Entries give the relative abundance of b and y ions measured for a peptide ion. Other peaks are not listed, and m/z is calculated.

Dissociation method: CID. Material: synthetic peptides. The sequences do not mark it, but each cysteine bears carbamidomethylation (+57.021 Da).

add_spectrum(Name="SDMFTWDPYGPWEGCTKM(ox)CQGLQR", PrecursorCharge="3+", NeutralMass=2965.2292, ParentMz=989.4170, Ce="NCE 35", MZ=np.array([334.107,481.175,518.755,582.223,601.342,649.294,677.805,742.326,761.372,768.302,883.329,883.892,908.408,912.403,980.382,1042.461,1099.974,1103.439,1137.550,1143.445,1183.455,1193.014,1200.467,1243.538,1247.484,1275.995,1297.581,1317.072,1332.537,1354.602,1382.592,1396.566,1612.641]), I=np.array([1.0,2.0,1.0,6.0,2.0,1.0,3.0,3.0,3.0,7.0,14.0,11.0,2.0,16.0,9.0,100.0,70.0,3.0,2.0,4.0,2.0,51.0,3.0,42.0,2.0,2.0,2.0,10.0,2.0,1.0,1.0,2.0,1.0]), ion=["b3","b4","y8(2+)","b5","y5","y10(2+)","y11(2+)","y12(2+)","y6","b6","b7","y14(2+)","y7","y15(2+)","b8","y17(2+)","y18(2+)","b18(2+)","y9","b9","b19(2+)","y19(2+)","b10","y20(2+)","b20(2+)","b21(2+)","y10","y21(2+)","b22(2+)","y11","y22(2+)","b23(2+)","b13"])

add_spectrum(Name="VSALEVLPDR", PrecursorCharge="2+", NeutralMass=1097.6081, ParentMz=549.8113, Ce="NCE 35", MZ=np.array([175.119,187.108,258.145,290.146,371.229,387.199,421.243,456.761,500.283,599.340,712.424,728.394,841.478,912.515,924.504,999.547]), I=np.array([3.0,2.0,6.0,1.0,12.0,92.0,2.0,6.0,100.0,95.0,55.0,55.0,14.0,12.0,2.0,3.0]), ion=["y1","b2","b3","y2","b4","y3","y7(2+)","y8(2+)","y4","b6","b7","y6","y7","y8","b9","y9"])

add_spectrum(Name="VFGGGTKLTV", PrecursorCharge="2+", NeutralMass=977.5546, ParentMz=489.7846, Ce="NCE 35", MZ=np.array([219.134,247.144,304.166,332.218,361.187,418.208,431.245,440.250,460.313,519.256,561.361,618.382,647.351,675.404,732.425,760.435,861.483,879.493]), I=np.array([50.0,39.0,7.0,2.0,3.0,3.0,19.0,12.0,3.0,4.0,3.0,6.0,5.0,7.0,100.0,19.0,20.0,5.0]), ion=["y2","b2","b3","y3","b4","b5","b9(2+)","y9(2+)","y4","b6","y5","y6","b7","y7","y8","b8","b9","y9"])

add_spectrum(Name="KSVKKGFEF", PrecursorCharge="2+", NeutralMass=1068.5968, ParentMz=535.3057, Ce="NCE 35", MZ=np.array([166.086,216.134,315.203,443.298,452.766,471.258,499.219,571.393,627.314,628.414,755.409,775.482,854.477,904.525,941.509]), I=np.array([4.3,2.2,4.3,30.4,100.0,87.0,2.2,13.0,23.9,8.7,17.4,10.9,26.1,4.3,80.4]), ion=["y1","b2","b3","b4","b8(2+)","y8(2+)","y4","b5","y5","b6","y6","b7","y7","b8","y8"])

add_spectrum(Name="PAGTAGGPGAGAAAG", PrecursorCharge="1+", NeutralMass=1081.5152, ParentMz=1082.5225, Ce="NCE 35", MZ=np.array([346.172,571.283,628.305,685.326,737.358,756.363,794.379,865.416,914.433,936.453,985.470,1007.490]), I=np.array([6.0,29.0,24.0,35.0,31.0,8.0,4.0,56.0,43.0,60.0,29.0,100.0]), ion=["y5","y8","y9","y10","b10","y11","b11","b12","y13","b13","y14","b14"])

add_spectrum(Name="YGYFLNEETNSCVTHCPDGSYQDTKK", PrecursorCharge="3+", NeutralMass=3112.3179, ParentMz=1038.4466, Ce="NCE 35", MZ=np.array([376.255,384.155,463.733,491.282,521.246,531.224,569.772,644.308,649.788,718.317,758.351,768.841,782.404,818.375,869.436,887.393,898.391,908.386,926.458,941.907,988.401,998.928,1016.436,1041.485,1049.452,1094.441,1113.973,1117.484,1138.537,1166.468,1178.495,1231.527,1235.516,1247.999,1292.058,1298.568,1318.559,1365.592,1369.542,1420.066,1435.627,1447.124,1475.635,1484.113,1536.675,1577.658,1815.764]), I=np.array([5.0,5.0,1.0,2.0,1.0,4.0,3.0,3.0,4.0,6.0,3.0,10.0,3.0,5.0,4.0,4.0,7.0,3.0,28.0,13.0,6.0,9.0,8.0,2.0,11.0,12.0,41.0,2.0,18.0,1.0,38.0,3.0,100.0,1.0,62.0,9.0,1.0,40.0,9.0,1.0,1.0,2.0,5.0,2.0,2.0,1.0,2.0]), ion=["y3","b3","y8(2+)","y4","y9(2+)","b4","y10(2+)","b5","y11(2+)","y12(2+)","b6","y13(2+)","y6","y14(2+)","y7","b7","y15(2+)","b15(2+)","y8","y16(2+)","b16(2+)","y17(2+)","b8","y9","y18(2+)","b18(2+)","y19(2+)","b9","y10","b20(2+)","y20(2+)","b10","y21(2+)","b21(2+)","y22(2+)","y11","b11","y23(2+)","b23(2+)","b24(2+)","y12","y24(2+)","y25(2+)","b25(2+)","y13","b13","b15"])

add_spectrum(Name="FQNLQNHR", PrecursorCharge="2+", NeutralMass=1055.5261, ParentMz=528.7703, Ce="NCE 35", MZ=np.array([175.119,276.134,312.178,334.185,390.177,391.207,426.221,441.714,455.236,503.261,554.279,631.320,667.363,745.363,781.406,882.422]), I=np.array([2.9,40.0,11.4,5.7,31.4,50.0,30.0,5.7,8.6,48.6,51.4,5.7,37.1,4.3,100.0,4.3]), ion=["y1","b2","y2","y5(2+)","b3","y6(2+)","y3","b7(2+)","y7(2+)","b4","y4","b5","y5","b6","y6","b7"])

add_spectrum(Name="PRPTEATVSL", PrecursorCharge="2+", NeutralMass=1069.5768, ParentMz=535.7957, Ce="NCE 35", MZ=np.array([219.134,254.161,318.202,326.674,351.214,377.198,419.250,426.732,452.262,470.248,490.287,581.304,652.341,753.389,817.430,852.457,939.489]), I=np.array([46.2,12.5,7.5,2.5,1.2,27.5,6.2,46.2,12.5,100.0,13.7,12.5,6.2,26.2,11.2,91.3,11.2]), ion=["y2","b2","y3","b6(2+)","b3","b7(2+)","y4","b8(2+)","b4","b9(2+)","y5","b5","b6","b7","y8","b8","b9"])

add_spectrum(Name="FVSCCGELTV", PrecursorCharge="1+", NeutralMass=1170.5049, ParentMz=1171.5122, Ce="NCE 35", MZ=np.array([494.207,654.237,678.313,711.259,838.343,840.302,925.375,953.386,1024.444,1054.433]), I=np.array([3.0,7.0,10.0,3.0,9.0,38.0,46.0,100.0,2.0,81.0]), ion=["b4","b5","y6","b6","y7","b7","y8","b8","y9","b9"])

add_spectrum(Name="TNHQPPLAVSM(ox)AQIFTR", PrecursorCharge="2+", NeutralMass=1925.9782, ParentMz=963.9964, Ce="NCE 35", MZ=np.array([353.157,423.235,481.215,536.319,664.378,675.321,723.892,735.415,788.405,856.451,859.442,882.450,913.473,969.482,1068.551,1139.588,1192.578,1263.615,1349.725,1446.777,1504.758,1574.836]), I=np.array([6.0,3.0,26.0,2.0,3.0,2.0,22.0,4.0,7.0,25.0,3.0,2.0,1.0,3.0,5.0,5.0,1.0,1.0,7.0,100.0,2.0,4.0]), ion=["b3","y3","b4","y4","y5","b6","y13(2+)","y6","b7","y15(2+)","b8","y7","y16(2+)","y8","y9","y10","b11","b12","y12","y13","b14","y14"])